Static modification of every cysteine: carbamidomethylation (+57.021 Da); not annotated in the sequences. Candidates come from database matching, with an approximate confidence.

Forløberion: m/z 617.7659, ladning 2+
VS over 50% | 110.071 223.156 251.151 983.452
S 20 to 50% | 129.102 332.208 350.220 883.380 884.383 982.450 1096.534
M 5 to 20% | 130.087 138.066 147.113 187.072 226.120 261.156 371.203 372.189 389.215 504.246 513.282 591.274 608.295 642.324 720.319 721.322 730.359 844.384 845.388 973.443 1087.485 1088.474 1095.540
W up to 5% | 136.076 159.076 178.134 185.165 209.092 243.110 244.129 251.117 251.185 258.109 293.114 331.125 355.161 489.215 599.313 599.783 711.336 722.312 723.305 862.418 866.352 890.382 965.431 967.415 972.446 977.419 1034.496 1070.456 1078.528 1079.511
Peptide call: DAASCMTVHDK
Confidence: 99%
Mods: only the fixed ones | Molecular formula: C48H79N15O19S2 | Monoisotopic mass: 1233.5118 Da | Error: +4.4 ppm | Explained intensity: 21% | Backbone bonds with an ion: 6 of 10 | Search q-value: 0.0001 | Taxon: Mus musculus | Precursor neutral mass: 1233.517 Da
Explained peaks: imm. H (110.071); y1-H2O (129.102); y1-NH3 (130.087); y1 (147.113); a2 (159.076); b2 (187.072); y2-H2O (244.129); b3 (258.109); y8(2+) (489.215); y5 (599.313); y6 (730.359); y7 (890.382); y8 (977.419)
Looks chimeric with: HLVYESDQNK (2+), giving b2 (251.151); y2 (261.156); b3 (350.220); y3 (389.215); y4 (504.246); b4 (513.282); y5 (591.274); b5 (642.324); y6 (720.319); b7 (844.384); y7 (883.380); b8 (972.446); y8 (982.450); y9 (1095.540)

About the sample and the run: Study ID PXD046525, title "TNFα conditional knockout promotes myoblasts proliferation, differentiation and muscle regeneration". Sample species: Mus musculus. Experimental condition: material: primary myoblasts; genotype: floxed control (Tnf flox); time: 2 days differentiation; extract: nuclear protein fraction. Protease used: trypsin. Setup: Orbitrap Exploris 480, HCD.